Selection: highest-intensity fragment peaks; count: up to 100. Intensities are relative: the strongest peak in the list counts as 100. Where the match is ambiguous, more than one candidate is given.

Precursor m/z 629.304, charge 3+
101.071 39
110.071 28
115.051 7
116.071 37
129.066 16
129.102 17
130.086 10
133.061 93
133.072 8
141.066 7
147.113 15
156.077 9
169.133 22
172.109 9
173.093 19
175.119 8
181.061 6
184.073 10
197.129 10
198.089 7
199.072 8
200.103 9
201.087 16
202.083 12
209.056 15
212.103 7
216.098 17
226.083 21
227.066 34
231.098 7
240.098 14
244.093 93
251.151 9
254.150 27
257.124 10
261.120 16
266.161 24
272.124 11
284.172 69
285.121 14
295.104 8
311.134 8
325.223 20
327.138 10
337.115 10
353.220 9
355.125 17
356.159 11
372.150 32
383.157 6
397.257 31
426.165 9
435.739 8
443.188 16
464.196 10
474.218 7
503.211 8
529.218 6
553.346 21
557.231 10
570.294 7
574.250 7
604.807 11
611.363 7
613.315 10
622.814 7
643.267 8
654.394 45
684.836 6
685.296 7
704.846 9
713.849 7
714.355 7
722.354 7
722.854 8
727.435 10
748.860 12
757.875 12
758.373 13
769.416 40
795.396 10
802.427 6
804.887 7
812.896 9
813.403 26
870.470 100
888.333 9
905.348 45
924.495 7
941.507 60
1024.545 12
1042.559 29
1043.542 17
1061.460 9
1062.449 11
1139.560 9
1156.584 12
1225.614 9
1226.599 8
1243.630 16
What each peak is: y8 (870.470); b2 (244.093); y2 (284.172); y9 (941.507); y6 (654.394); y7 (769.416); imm(Q) (101.071); b2-NH3 (227.066); b3 (372.150); y3 (397.257); y10 (1042.559); imm(H) (110.071); y2-H2O (266.161); y5 (553.346); b2-H2O (226.083); internal TA (173.093); y1-H2O (129.102); b3-NH3 (355.125); a2 (216.098); y12 (1243.630); b4 (443.188); internal AG (129.066); internal GE[Methyl] (201.087); y1 (147.113); y15^2+ M+1 (758.373); internal SN (202.083); y10-H2O (1024.545); y15^2+ (757.875); internal AGE[Methyl] (272.124); y1-NH3 (130.086); internal SN-H2O (184.073); internal QQ (257.124); y12-H2O^2+ (613.315); y12-H2O (1225.614); internal IH (251.151); y11-NH3 (1139.560); internal QA-CO (172.109); b4-NH3 (426.165); internal QA (200.103); y16-H2O^2+ (812.896); y14^2+ M+1 (722.854); y12-NH3 (1226.599); y8^2+ (435.739); b6 (643.267); y11-NH3^2+ (570.294); y14-NH3^2+ M+1 (714.355); y14^2+ (722.354); internal E[Methyl]S (231.098); y14-NH3^2+ (713.849); y13-H2O^2+ (684.836)
Best candidate: DQQAGE[Methyl]SNTATDTGVIHK 0.90
Modifications: methylation on E6; Formula: C76H124N24O32; Theoretical neutral mass: 1884.8813 Da; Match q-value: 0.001; Protein: Mitochondrial escape protein 2 (YME2, P32843); Protein positions: 53-70; Organism: Saccharomyces cerevisiae

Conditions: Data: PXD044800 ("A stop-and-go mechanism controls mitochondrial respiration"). Sample source (organism): Saccharomyces cerevisiae. The study asks how assembly of respiratory complex IV and ATP synthase (complex V) is coordinated in yeast mitochondria, identifying the protein Mra1 as a brake on complex IV assembly. Mitochondria from wild-type and knockout yeast were analysed by complexome profiling (blue-native gel slices) and by differential label-free proteomics of triplicate mitochondrial preparations. Experimental condition: material: mitochondria. The sample was digested using trypsin. The spectra were recorded on Orbitrap Exploris 480.